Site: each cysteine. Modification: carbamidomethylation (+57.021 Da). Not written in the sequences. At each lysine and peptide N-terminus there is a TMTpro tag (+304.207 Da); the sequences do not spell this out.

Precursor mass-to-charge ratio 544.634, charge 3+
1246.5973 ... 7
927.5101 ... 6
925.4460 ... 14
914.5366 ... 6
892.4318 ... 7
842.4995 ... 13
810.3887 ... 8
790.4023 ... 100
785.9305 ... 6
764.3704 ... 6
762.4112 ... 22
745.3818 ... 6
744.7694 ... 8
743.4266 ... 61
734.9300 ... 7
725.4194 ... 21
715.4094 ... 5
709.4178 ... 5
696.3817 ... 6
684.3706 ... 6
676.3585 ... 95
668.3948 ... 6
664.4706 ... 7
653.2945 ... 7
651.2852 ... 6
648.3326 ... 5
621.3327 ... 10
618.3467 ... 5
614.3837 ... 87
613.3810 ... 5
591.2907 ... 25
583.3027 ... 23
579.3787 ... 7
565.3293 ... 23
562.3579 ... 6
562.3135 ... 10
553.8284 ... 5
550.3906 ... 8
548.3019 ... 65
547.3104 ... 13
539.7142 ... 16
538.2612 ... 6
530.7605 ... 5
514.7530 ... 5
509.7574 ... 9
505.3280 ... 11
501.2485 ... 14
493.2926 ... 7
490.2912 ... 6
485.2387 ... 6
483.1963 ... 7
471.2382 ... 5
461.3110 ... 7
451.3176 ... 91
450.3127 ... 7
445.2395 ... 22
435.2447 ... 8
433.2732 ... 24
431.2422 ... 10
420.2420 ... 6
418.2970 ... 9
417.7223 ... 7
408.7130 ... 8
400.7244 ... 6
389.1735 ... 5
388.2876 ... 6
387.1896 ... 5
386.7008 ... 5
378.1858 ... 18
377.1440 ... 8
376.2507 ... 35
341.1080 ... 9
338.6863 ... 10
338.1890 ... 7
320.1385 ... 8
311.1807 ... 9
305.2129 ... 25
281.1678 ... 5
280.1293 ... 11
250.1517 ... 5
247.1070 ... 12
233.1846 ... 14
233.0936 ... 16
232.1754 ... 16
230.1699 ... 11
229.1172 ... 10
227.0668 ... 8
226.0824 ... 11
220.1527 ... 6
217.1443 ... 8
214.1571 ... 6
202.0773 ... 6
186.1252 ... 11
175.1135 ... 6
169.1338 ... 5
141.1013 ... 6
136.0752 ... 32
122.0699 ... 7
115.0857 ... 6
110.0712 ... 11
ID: AGDQNVEYK, probability 0.99
Calculated monoisotopic mass: 1630.8812 Da; Matched intensity: 48%; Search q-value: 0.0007; From protein: Four and a half LIM domains protein 1 (FHL1, Q13642); Position in protein: 110-118; Species: Homo sapiens; Precursor neutral mass: 1630.880 Da; Residues whose order the peaks leave open: none
Annotation: b5 = 790.4023; b4 = 676.3585; y1 = 451.3176; y2 = 614.3837; b3 = 548.3019; y3 = 743.4266; b1 = 376.2507; imm(Y) = 136.0752; whole tag = 305.2129; b2 = 433.2732; a5 = 762.4112; y3-H2O = 725.4194; y4 = 842.4995; int. VE = 229.1172

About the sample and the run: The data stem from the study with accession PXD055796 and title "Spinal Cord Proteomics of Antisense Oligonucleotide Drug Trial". The sample comes from Homo sapiens. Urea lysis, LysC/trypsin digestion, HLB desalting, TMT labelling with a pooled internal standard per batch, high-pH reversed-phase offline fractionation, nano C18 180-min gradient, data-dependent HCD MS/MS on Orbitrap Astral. Sample details: run type: fraction series; material: spinal cord tissue; extract: high-pH reversed-phase peptide fraction; fraction: 58. Enzyme: trypsin. Instrument: Orbitrap Astral, HCD.